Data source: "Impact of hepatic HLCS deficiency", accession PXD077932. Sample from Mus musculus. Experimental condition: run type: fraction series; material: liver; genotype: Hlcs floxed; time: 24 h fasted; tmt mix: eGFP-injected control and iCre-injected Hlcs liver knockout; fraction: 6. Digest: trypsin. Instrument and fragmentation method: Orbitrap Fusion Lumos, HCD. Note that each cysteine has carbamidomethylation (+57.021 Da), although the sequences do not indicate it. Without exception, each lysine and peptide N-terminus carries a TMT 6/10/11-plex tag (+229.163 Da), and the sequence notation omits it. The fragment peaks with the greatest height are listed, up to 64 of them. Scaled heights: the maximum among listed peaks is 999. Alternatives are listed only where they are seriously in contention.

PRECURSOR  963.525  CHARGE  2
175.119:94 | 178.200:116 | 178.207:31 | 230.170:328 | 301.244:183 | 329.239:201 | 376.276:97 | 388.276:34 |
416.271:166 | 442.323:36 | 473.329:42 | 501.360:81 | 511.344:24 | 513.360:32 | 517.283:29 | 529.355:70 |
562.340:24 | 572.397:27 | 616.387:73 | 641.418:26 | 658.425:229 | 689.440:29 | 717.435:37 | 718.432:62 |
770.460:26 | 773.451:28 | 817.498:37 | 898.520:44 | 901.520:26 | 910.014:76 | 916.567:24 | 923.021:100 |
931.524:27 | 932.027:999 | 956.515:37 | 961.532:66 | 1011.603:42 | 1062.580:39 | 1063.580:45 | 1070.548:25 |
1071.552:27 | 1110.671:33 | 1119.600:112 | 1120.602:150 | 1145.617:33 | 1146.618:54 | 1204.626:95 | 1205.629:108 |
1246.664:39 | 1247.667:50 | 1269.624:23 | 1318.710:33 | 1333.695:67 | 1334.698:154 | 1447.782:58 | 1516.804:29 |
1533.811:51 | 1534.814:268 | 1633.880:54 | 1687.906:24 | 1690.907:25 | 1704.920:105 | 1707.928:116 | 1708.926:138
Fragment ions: y1 (175.119); cleaved tag (230.170); a1 (301.244); b1 (329.239); a2 (388.276); b2 (416.271); a3 (501.360); b3-18 (511.344); b3 (529.355); b4 (616.387); y6 (658.425); a5 (689.440); b5 (717.435); y7 (773.451); b7-64 (901.520); parent-64^2+ (931.524); y9 (961.532); y10 (1062.580); y10 iso1 (1063.580); y11-64 (1145.617); b10-64 (1204.626); b10-64 iso1 (1205.629); y12-64 (1246.664); y12-64 iso1 (1247.667); y13-64 (1333.695); y15-64 (1533.811)
Sequence: VSISTM(+15.99)TSTDLLSAVR (prob. 0.99)
Theoretical neutral mass: 1925.0342 Da; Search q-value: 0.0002; Protein's organism: Mus musculus; Observed mass: 1925.035 Da; Order not fixed by the main ion series: S8-T9, L11-V15